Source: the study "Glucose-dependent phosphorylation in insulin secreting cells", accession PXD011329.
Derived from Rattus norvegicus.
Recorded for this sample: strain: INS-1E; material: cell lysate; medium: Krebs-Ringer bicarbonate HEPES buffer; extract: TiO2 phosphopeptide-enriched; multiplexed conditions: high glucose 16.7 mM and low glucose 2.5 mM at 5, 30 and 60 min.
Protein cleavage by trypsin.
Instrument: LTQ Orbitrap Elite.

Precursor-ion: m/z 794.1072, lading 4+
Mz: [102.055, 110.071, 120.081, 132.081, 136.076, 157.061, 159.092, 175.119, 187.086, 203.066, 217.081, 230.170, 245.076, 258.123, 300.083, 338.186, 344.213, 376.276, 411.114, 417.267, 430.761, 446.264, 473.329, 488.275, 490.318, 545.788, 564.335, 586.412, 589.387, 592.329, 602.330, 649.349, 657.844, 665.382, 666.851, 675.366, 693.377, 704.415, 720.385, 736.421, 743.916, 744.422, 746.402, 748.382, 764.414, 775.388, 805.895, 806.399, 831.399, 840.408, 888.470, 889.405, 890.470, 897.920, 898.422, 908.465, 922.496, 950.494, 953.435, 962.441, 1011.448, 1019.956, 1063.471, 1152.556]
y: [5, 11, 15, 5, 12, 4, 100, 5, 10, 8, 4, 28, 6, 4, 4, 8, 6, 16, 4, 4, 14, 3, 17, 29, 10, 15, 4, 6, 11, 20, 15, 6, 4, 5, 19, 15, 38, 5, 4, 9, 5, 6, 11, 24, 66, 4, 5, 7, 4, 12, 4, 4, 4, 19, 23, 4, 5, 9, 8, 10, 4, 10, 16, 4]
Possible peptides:
1. [TMT6plex]-NTFTAWSDEDS[Phospho]DYEIDDRDVNK[TMT6plex] (0.99)
PTMs: a TMT 6/10/11-plex tag on the N-terminus, phosphorylation on S11 and a TMT 6/10/11-plex tag on K22 | Molecular formula: C127[13C]8H200N31[15N]2O53P | Share of listed intensity explained: 83% | Bonds covered: 17 of 21 | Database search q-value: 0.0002 | Precursor neutral mass: 3172.400 Da | Order not fixed by the main ion series: T2-F3, S7-D8, E9-S11
Annotated peaks: Imm-W 159.092, b5 764.414, b4 693.377, y6^2 488.275, intact tag 230.170, y10^2 748.382, y13-H3PO4^2 isotope 898.422, b3 592.329, y9^2 666.851, y13-H3PO4^2 897.920, y1 376.276, y16-H3PO4^2 1063.471, y8^2 602.330, b4-H2O 675.366, y7^2 545.788, Imm-F 120.081, y5^2 430.761, Imm-Y 136.076, y12-H3PO4^2 840.408, y3 589.387, b5-H2O 746.402, y2 490.318, y14-H3PO4^2 962.441, y15-H3PO4^2 1019.956, b6 950.494, a5 736.421, int(SD) 203.066, y11^2 isotope 806.399, b1 344.213, int(DE) 245.076, Imm-E 102.055, a4 665.382, y11^2 805.895, a6 922.496, y4 704.415, a3 564.335, y9-H2O^2 657.844, int(AW) 258.123, a2 417.267, int(DE-CO) 217.081, b8 1152.556